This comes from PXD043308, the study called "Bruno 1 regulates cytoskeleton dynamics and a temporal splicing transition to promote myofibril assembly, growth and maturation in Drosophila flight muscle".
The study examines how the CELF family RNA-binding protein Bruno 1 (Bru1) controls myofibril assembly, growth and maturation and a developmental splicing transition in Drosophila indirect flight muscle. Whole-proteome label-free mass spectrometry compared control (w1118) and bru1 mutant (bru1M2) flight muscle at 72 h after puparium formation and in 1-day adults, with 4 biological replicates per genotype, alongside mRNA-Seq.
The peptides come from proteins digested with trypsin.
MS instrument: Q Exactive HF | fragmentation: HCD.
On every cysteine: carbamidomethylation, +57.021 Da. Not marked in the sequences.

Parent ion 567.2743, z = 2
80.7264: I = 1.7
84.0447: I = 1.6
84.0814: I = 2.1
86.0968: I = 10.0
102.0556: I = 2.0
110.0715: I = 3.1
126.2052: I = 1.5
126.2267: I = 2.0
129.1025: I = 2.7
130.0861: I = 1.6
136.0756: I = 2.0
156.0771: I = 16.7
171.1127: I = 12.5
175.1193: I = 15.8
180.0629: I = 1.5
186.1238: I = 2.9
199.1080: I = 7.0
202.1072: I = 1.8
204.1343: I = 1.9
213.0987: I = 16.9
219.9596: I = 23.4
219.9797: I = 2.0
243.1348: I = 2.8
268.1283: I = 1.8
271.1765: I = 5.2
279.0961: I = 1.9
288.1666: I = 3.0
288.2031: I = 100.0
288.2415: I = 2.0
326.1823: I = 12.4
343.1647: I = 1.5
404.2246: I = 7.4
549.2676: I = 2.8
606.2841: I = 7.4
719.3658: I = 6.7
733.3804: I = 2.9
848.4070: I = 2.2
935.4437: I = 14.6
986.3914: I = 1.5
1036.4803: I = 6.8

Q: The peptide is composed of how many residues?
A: 10 residues.

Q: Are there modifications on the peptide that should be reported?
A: None to report.

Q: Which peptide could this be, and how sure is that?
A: PTSELSDTQR
Certainty: 99%
Other candidates: none

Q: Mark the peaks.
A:
175.1193,y1
404.2246,y3
606.2841,y5
719.3658,y6
848.4070,y7
935.4437,y8
1036.4803,y9
199.1080,b2
268.1283,b3-H2O
171.1127,a2
84.0447,E-H2O immonium
86.0968,L/I immonium
102.0556,E immonium